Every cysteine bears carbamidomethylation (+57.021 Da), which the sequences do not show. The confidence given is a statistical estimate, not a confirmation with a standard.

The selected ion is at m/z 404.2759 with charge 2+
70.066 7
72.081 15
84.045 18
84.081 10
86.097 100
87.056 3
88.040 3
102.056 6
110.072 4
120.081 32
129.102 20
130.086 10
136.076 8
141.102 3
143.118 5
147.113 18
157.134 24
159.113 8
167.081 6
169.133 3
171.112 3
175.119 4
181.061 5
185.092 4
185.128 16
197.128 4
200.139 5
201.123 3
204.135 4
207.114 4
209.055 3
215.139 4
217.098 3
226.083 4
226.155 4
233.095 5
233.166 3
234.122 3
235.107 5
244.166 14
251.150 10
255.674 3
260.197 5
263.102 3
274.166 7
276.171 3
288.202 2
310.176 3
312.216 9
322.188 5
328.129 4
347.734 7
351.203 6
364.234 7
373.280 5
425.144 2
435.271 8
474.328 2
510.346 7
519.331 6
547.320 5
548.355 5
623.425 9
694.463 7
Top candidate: LAIHLLK, 0.99
Monoisotopic mass: 806.5378 Da | Mass error: -0.7 ppm | Intensity explained: 54% | Cleavages seen: 6 of 6 | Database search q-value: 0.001
Annotated peaks: 84.081 = imm K-NH3, 86.097 = imm L/I, 110.072 = imm H, 129.102 = y1-H2O, 130.086 = y1-NH3, 147.113 = y1, 157.134 = a2, 185.128 = b2, 251.150 = IH internal, 255.674 = y4²⁺, 260.197 = y2, 312.216 = y5²⁺, 322.188 = AIH internal, 347.734 = y6²⁺, 364.234 = IHL internal, 373.280 = y3, 435.271 = b4, 510.346 = y4, 548.355 = b5, 623.425 = y5, 694.463 = y6

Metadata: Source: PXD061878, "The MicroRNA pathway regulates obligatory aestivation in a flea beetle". Organism(s): Psylliodes chrysocephalus. The sample: material: whole body, adult females (pool of 4). Proteins were cut into peptides with trypsin. How were the spectra acquired? On Q Exactive, using HCD.